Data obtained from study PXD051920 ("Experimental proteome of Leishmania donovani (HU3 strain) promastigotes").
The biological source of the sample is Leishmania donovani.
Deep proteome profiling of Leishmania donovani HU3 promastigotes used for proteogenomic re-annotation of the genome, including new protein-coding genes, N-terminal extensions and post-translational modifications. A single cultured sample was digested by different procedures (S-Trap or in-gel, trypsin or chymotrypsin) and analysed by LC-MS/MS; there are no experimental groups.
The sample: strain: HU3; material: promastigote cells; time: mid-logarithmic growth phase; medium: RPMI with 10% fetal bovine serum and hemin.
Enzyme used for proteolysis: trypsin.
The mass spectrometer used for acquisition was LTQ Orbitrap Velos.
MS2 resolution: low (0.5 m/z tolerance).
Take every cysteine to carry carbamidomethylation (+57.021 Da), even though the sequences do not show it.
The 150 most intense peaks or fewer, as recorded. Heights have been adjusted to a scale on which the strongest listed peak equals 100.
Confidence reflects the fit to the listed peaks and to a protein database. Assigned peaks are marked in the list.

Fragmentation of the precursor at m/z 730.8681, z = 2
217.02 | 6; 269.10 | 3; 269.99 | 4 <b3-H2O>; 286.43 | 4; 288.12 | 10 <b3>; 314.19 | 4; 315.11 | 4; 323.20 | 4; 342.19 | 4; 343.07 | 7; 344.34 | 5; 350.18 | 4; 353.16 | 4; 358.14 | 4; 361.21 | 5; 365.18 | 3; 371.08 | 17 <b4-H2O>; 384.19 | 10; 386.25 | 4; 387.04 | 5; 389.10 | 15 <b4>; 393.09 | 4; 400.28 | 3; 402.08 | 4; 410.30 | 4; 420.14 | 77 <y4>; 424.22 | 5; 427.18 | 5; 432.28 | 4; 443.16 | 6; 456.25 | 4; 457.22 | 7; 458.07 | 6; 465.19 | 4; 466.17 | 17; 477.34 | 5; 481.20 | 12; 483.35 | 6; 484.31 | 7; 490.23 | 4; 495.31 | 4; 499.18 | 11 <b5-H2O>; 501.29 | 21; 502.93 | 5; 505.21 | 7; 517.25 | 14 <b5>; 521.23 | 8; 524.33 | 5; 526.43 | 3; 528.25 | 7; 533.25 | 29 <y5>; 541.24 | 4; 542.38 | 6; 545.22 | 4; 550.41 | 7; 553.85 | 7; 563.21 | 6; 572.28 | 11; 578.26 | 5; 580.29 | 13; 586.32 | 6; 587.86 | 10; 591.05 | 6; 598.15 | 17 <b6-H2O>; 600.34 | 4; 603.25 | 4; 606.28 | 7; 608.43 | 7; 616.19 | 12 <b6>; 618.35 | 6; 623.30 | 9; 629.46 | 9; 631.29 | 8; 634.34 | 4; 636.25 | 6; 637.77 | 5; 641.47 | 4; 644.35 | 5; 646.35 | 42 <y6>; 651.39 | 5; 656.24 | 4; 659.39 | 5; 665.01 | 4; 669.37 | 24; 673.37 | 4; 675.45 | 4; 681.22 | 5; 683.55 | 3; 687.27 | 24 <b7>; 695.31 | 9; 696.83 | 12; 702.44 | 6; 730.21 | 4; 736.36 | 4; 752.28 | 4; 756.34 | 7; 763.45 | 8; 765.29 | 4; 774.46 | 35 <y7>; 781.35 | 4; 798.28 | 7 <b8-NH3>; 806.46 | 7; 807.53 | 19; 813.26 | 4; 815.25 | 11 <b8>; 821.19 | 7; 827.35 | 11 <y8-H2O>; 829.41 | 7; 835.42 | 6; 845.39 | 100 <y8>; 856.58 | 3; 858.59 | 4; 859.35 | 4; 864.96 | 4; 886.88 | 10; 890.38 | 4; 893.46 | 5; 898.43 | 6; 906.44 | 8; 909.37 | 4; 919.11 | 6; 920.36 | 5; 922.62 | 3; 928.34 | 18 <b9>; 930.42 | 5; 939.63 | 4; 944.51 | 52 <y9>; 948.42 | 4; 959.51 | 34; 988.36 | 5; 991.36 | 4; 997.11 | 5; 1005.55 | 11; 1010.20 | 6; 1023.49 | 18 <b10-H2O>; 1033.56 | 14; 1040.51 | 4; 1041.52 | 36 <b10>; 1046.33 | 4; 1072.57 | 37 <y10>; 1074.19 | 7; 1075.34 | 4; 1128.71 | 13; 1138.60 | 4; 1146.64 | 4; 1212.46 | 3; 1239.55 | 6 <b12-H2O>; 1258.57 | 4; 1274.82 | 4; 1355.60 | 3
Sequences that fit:
1. DDGTQVAQLLSEGK, probability 99%
Mods: none; Explained intensity: 43%; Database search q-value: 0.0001; Neutral mass: 1459.722 Da; Residues whose order the peaks leave open: D1-G3, S11-K14